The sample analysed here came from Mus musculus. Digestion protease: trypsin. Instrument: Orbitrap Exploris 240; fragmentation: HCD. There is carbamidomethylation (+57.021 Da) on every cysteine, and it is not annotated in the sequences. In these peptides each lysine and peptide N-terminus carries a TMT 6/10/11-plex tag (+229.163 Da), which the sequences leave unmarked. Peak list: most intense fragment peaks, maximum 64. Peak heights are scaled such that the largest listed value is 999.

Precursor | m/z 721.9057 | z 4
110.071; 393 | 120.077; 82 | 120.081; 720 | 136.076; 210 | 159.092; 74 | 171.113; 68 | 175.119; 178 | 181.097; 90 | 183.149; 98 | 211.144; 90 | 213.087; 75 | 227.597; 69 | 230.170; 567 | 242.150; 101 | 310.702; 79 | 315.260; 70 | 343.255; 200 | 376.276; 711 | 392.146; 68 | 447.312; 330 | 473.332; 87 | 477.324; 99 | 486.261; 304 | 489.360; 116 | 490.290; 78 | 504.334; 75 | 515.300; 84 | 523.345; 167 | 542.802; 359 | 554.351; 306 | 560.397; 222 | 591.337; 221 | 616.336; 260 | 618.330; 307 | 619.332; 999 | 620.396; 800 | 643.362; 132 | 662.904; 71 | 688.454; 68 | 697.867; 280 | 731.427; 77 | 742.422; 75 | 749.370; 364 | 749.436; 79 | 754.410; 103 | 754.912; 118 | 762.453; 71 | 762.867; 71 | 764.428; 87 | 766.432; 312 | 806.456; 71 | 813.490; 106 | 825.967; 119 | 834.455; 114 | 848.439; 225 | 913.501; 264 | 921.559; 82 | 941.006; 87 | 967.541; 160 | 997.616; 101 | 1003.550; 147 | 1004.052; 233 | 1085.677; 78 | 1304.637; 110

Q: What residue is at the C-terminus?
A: Lysine, symbol K.

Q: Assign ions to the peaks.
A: H immonium (110.071); F immonium (120.081); Y immonium (136.076); tag ion (230.170); a1 (315.260); b1 (343.255); y1 (376.276); y2 (447.312); b6++ (486.261); b7++ (542.802); y3 (560.397); b8++ (616.336); b9++ (697.867); b10++ (754.410); b10++ 13C (754.912); a5 (806.456); b5 (834.455); y6 (921.559)

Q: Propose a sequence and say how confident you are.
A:
  LEAYQHLFYLLQTNPTYLAK 0.99
Probable co-eluting peptide: EGGLGPLNIPLLADVTK (3+), giving y2 (477.324); b5 (643.362); y5 (762.453); b8 (967.541); y8 (1085.677)